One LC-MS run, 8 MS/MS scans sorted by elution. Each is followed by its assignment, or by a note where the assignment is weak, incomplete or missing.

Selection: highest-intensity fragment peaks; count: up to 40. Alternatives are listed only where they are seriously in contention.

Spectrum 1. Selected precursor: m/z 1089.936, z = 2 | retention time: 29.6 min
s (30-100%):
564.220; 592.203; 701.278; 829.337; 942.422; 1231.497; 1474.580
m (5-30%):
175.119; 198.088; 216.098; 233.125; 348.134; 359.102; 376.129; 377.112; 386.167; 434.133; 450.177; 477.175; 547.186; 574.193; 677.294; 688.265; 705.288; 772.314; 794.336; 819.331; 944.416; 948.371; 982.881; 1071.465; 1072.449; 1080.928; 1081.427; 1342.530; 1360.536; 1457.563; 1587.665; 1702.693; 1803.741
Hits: {"(+57.02)-TGC(+57.02)TDINEC(+57.02)EIGAHNC(+57.02)DR": 0.75, "other": 0.25}
Identified fragments: 829.337 = y7, 592.203 = b5, 1474.580 = y12, 701.278 = y5, 1231.497 = y10, 564.220 = y4, 942.422 = y8, 1360.536 = y11, 376.129 = b3, 175.119 = y1, 1071.465 = y9, 216.098 = b2, 772.314 = y6, 1587.665 = y13, 377.112 = internal C(+57.02)TD, 574.193 = b5-H2O, 450.177 = y3, 705.288 = b6, 948.371 = b8, 1081.427 = prec-NH3²⁺, 1702.693 = y14, 1457.563 = y12-NH3, 359.102 = internal C(+57.02)TD-H2O, 1803.741 = y15, 677.294 = a6, 1342.530 = y11-H2O, 1080.928 = prec-H2O²⁺, 794.336 = y13²⁺, 198.088 = b2-H2O, 477.175 = b4, 434.133 = internal GC(+57.02)TD, 819.331 = b7, 348.134 = a3

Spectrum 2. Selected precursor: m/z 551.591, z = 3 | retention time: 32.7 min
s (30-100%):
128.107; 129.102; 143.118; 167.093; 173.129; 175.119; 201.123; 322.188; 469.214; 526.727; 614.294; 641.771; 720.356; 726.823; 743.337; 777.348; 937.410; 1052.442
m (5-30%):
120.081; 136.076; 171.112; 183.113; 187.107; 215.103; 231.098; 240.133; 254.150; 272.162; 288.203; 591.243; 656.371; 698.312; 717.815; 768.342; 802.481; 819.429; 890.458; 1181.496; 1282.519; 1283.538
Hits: {"VTGLTEDH(+57.02)EYEFR": 0.90}
Mods: carbamidomethylation on H8
Explained intensity: 77%
Identified fragments: 322.188 = y2, 726.823 = y11²⁺, 641.771 = y9²⁺, 173.129 = a2, 777.348 = y12²⁺, 743.337 = y5, 614.294 = y4, 175.119 = y1, 469.214 = y6²⁺, 143.118 = internal GL-CO, 937.410 = y6, 201.123 = b2, 1052.442 = y7, 526.727 = y7²⁺, 717.815 = y11-H2O²⁺, 698.312 = y10²⁺, 120.081 = immonium F, 136.076 = immonium Y, 1181.496 = y8, 240.133 = b3-H2O, 591.243 = y8²⁺, 183.113 = b2-H2O, 272.162 = internal TGL, 231.098 = internal TE, 254.150 = internal TGL-H2O, 171.112 = internal GL, 768.342 = y12-H2O²⁺

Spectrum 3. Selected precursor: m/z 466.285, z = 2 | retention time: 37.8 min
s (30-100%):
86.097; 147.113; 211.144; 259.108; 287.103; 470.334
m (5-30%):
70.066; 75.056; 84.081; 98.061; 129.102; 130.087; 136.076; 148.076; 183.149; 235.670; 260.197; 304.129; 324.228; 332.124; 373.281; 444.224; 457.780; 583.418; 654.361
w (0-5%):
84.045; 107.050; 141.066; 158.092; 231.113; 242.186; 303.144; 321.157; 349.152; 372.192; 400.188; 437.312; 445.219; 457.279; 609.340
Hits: {"(+57.02)-QYLPLIK": 0.55, "other": 0.45}
Identified fragments: 470.334 = y4, 211.144 = internal LP, 86.097 = immonium L/I, 147.113 = y1, 260.197 = y2, 130.087 = y1-NH3, 324.228 = internal LPL, 136.076 = immonium Y, 129.102 = y1-H2O, 70.066 = immonium P, 183.149 = internal LP-CO, 583.418 = y5, 332.124 = b2-NH3, 654.361 = b5-H2O, 84.081 = immonium K-NH3, 235.670 = y4²⁺, 444.224 = b3-H2O, 373.281 = y3, 457.780 = prec-H2O²⁺ isotope, 242.186 = y2-H2O, 457.279 = prec-H2O²⁺, 158.092 = a1, 321.157 = a2, 84.045 = immonium Q-NH3, 437.312 = internal LPLI, 349.152 = b2

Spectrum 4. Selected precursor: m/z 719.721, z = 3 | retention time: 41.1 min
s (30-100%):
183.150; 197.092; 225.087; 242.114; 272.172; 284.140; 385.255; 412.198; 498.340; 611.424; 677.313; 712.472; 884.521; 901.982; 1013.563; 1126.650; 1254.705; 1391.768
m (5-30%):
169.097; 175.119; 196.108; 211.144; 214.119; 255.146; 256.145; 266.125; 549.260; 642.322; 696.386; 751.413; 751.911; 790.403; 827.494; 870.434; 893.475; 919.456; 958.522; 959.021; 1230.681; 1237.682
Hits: {"(+57.02)-SPLPWQHQLEGDTLIIPR": 0.40, "other": 0.60}
Identified fragments: 901.982 = y15²⁺, 712.472 = y6, 884.521 = y8, 1013.563 = y9, 1126.650 = y10, 272.172 = y2, 498.340 = y4, 1391.768 = y12, 385.255 = y3, 412.198 = internal PWQ, 242.114 = b2, 1254.705 = y11, 183.150 = internal PL-CO, 611.424 = y5, 677.313 = internal PWQHQ, 284.140 = internal PW, 696.386 = y12²⁺, 790.403 = internal PWQHQL, 959.021 = y16²⁺ isotope, 751.911 = y13-H2O²⁺ isotope, 266.125 = internal QH, 214.119 = a2, 893.475 = y15-NH3²⁺, 1237.682 = y11-NH3, 256.145 = internal PW-CO, 549.260 = internal PWQH, 211.144 = internal PL, 958.522 = y16²⁺, 827.494 = y7, 255.146 = y2-NH3, 175.119 = y1, 751.413 = y13-H2O²⁺

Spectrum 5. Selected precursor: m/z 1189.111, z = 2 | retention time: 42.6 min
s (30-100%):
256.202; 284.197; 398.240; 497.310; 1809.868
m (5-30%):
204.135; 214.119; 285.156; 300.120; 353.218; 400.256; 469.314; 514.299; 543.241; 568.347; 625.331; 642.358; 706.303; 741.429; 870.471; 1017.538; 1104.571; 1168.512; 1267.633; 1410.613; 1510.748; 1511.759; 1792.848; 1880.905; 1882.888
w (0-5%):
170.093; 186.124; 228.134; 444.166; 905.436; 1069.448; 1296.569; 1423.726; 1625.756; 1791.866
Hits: {"(+57.02)-IINVAPSDSGVYSFEVQNPVGK": 0.75, "other": 0.25}
Identified fragments: 398.240 = b3, 256.202 = a2, 1809.868 = y17, 497.310 = b4, 284.197 = b2, 400.256 = y4, 1267.633 = y11, 1880.905 = y18, 1104.571 = y10, 568.347 = b5, 514.299 = y5, 642.358 = y6, 741.429 = y7, 214.119 = internal NV, 469.314 = a4, 1511.759 = y14 isotope, 543.241 = internal PSDSGV, 870.471 = y8, 1510.748 = y14, 300.120 = internal PSD, 204.135 = y2, 285.156 = internal NVA, 1792.848 = y17-NH3, 625.331 = y6-NH3, 1017.538 = y9, 186.124 = y2-H2O, 1423.726 = y13, 905.436 = y17²⁺, 1791.866 = y17-H2O, 228.134 = internal IN

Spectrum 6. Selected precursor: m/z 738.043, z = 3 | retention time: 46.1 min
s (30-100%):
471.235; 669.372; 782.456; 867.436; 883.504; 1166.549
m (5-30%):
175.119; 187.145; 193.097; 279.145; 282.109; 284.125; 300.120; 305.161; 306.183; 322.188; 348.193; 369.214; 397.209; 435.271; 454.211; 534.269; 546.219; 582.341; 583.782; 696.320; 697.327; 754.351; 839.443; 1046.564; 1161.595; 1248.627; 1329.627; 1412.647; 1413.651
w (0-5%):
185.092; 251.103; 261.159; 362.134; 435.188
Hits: {"(+57.02)-YLHPEGLPSDYTISFLFR": 0.60, "YLH(+57.02)PEGLPSDYTISFLFR": 0.15, "other": 0.25}
Identified fragments (best match): 669.372 = y5, 867.436 = b7, 782.456 = y6, 883.504 = y7, 1166.549 = b10, 471.235 = b3, 300.120 = internal PSD, 582.341 = y4, 754.351 = b6, 175.119 = y1, 839.443 = a7, 282.109 = internal PSD-H2O, 1046.564 = y8, 322.188 = y2, 305.161 = y2-NH3, 306.183 = a2, 193.097 = a1, 435.271 = y3, 1161.595 = y9, 697.327 = b5, 1413.651 = b12-H2O isotope, 1412.647 = b12-H2O, 1248.627 = y10, 348.193 = internal ISF, 583.782 = b10²⁺, 284.125 = internal PEG, 397.209 = internal PEGL, 185.092 = internal PS, 261.159 = internal FL

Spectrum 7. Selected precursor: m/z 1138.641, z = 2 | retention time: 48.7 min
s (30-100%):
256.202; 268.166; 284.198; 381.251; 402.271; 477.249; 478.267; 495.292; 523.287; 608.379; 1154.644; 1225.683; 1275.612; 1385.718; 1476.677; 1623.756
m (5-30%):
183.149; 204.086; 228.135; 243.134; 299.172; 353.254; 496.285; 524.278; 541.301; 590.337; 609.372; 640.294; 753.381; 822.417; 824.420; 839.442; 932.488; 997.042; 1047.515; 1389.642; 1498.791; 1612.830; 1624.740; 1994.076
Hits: {"(+57.02)-LLPIGLNIC(+57.02)APGDQELIALAK": 0.35, "other": 0.65}
Identified fragments: 1154.644 = y11, 256.202 = a2, 608.379 = internal PIGLNI, 1385.718 = y13, 495.292 = internal PIGLN, 268.166 = internal PIG, 381.251 = b3, 284.198 = b2, 1225.683 = y12, 402.271 = y4, 353.254 = a3, 1612.830 = y15, 997.042 = y19²⁺, 640.294 = internal PGDQEL, 1498.791 = y14

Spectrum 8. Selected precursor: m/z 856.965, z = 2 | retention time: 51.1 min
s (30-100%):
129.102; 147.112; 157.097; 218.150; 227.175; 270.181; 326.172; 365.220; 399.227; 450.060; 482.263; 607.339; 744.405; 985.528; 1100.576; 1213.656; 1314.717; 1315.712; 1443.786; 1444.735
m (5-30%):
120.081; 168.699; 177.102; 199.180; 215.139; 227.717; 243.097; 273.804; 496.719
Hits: {"(+43.01)-LLETIDQLHLEFAK": 0.90}
Mods: carbamylation on the N-terminus
Explained intensity: 67%
Protein match: Actinin alpha 2 (ACTN2, A0A8D1QD64)
Protein positions: 510-523
Identified fragments: 1100.576 = y9, 270.181 = b2, 129.102 = a1, 744.405 = y6, 157.097 = b1, 607.339 = y5, 1213.656 = y10, 218.150 = y2, 399.227 = b3, 482.263 = b4-H2O, 1315.712 = y11 isotope, 365.220 = y3, 1314.717 = y11, 147.112 = y1, 120.081 = immonium F, 215.139 = internal TI

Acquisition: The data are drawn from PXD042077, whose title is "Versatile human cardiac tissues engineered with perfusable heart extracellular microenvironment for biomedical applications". Derived from Sus scrofa domesticus. Sample conditions: material: decellularized heart extracellular matrix hydrogel. Protein digestion was performed with trypsin. Fragment spectra were generated by HCD and measured on Q Exactive HF.